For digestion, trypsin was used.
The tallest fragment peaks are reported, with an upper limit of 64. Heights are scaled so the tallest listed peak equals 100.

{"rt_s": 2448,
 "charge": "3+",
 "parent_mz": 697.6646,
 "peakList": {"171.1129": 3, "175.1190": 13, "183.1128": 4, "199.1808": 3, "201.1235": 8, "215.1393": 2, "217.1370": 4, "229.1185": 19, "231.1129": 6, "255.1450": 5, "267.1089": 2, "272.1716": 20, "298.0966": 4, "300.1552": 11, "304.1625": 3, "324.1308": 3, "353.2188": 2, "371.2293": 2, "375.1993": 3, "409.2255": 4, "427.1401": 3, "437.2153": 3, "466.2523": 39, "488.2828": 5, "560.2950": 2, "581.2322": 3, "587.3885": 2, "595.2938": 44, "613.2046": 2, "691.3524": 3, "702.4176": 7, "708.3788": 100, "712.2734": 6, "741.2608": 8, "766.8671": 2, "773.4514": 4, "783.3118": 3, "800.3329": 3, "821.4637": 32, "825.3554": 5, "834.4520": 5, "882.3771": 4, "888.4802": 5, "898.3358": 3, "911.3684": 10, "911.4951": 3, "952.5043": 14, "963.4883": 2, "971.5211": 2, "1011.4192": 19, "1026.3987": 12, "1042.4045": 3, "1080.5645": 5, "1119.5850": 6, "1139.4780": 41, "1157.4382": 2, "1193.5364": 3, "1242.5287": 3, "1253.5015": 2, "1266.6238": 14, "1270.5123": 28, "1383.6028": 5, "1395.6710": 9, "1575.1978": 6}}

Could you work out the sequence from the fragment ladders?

With a charge of 3+, the precursor at m/z 697.6646 amounts to 2089.972 Da as a neutral molecule.

y ions, from the C-terminus, starting at water plus a proton (19.018):
y1 175.1190: +156.1012 = R
y2 272.1716: +97.0526 = P
y4 466.2523: +194.0807 = maybe G + H; order not shown
y5 595.2938: +129.0415 = E
y6 708.3788: +113.0850 = L/I
y7 821.4637: +113.0849 = L/I
y8 952.5043: +131.0406 = M
y9 1080.5645: +128.0602 = Q
y11 1266.6238: +186.0593 = maybe A + D, or E + G; order not shown
y12 1395.6710: +129.0472 = E
Delta (MH+ - last y): 695.31 = a gap that this step does not resolve

Stepping through the b ions from the N-terminus, beginning from a proton (1.007):
b2 229.1185: +228.1112 = maybe D + L/I, or E + V, or M + P; order not shown
b3 300.1552: +71.0367 = A
b? 825.3554: +525.2002 = a gap that this step does not resolve
b? 882.3771: +57.0217 = G
b? 1011.4192: +129.0421 = E
b? 1139.4780: +128.0588 = Q
b? 1270.5123: +131.0343 = M
b? 1383.6028: +113.0905 = L/I

From b 300.1552, y 1395.6710 and the neutral mass: 396.16 = a gap that this step does not resolve

What the steps support is [gap 228.1112]A[gap 396.16]EGEQMLLE[gap 194.0807]PR; they leave the rest open. Each L may be isoleucine.

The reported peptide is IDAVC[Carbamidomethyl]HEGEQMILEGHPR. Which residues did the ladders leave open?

ID accounts for the 228.1112 gap (calc. 228.111).
VC[Carbamidomethyl]H accounts for the 396.16 gap (calc. 396.158).
GH accounts for the 194.0807 gap (calc. 194.080).
Peptide mass: 2089.967 Da (calculated).

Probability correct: 0.99
Annotated peaks: 171.11 internal AV; 175.12 y1; 201.12 a2; 229.12 b2; 255.15 y2-17; 267.11 internal HE; 272.17 y2; 298.10 internal C[Carbamidomethyl]H; 300.16 b3; 324.13 internal HEG; 427.14 internal C[Carbamidomethyl]HE; 437.22 internal LEGH; 466.25 y4; 595.29 y5; 691.35 y6-17; 708.38 y6; 766.87 y13^2; 821.46 y7; 825.36 b7; 882.38 b8; 952.50 y8; 1011.42 b9; 1080.56 y9; 1139.48 b10; 1242.53 a11; 1253.50 b11-17; 1266.62 y11; 1270.51 b11; 1383.60 b12; 1395.67 y12